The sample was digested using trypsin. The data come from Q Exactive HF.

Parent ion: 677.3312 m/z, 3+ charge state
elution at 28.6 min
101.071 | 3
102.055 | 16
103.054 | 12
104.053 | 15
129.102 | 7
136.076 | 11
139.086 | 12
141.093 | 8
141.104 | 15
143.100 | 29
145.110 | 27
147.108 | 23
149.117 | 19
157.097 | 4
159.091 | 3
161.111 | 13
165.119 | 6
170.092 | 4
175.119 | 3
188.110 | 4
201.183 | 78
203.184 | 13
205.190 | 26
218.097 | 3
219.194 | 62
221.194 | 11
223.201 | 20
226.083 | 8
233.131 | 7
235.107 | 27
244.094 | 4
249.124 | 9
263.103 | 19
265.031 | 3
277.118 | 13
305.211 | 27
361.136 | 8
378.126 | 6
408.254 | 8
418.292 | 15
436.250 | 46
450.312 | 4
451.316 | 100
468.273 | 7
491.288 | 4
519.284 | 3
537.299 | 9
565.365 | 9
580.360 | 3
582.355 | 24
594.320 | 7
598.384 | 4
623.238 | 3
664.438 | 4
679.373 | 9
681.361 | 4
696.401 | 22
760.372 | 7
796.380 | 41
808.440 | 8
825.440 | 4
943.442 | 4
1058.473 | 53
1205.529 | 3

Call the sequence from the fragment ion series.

Converting the precursor at m/z 677.3312 (3+) to neutral mass gives 2028.972 Da.

y series, read from the C-terminus, starting from water plus a proton (19.018):
y1 451.316: +432.298 = K(+304.21)
y2 582.355: +131.039 = M
y3 696.401: +114.046 = N
y4 825.440: +129.039 = E
Subtracting the last y ion from MH+: 1204.54 = a stretch that the mass alone does not identify

b series, read from the N-terminus, starting from a proton (1.007):
b1 436.250: +435.243 = M with the terminal +304.21
b2 537.299: +101.049 = T
b3 594.320: +57.021 = G
b4 681.361: +87.041 = S
b5 796.380: +115.019 = D
b6 943.442: +147.062 = F
b7 1058.473: +115.031 = D
b8 1205.529: +147.056 = F

The matched peptide is [+304.2054]-MTGSDFDFENMK[+304.2054], calculated mass 2028.975 Da.

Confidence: 99%
Explained peaks: 451.316 is y(1), 582.355 is y(2), 696.401 is y(3), 825.440 is y(4), 436.250 is b(1), 537.299 is b(2), 594.320 is b(3), 681.361 is b(4), 796.380 is b(5), 943.442 is b(6), 1058.473 is b(7), 1205.529 is b(8), 679.373 is y(3)-17, 519.284 is b(2)-18, 408.254 is a(1), 361.136 is int. TGSD, 378.126 is int. DFD, 102.055 is immonium E, 104.053 is immonium M, 305.211 is whole tag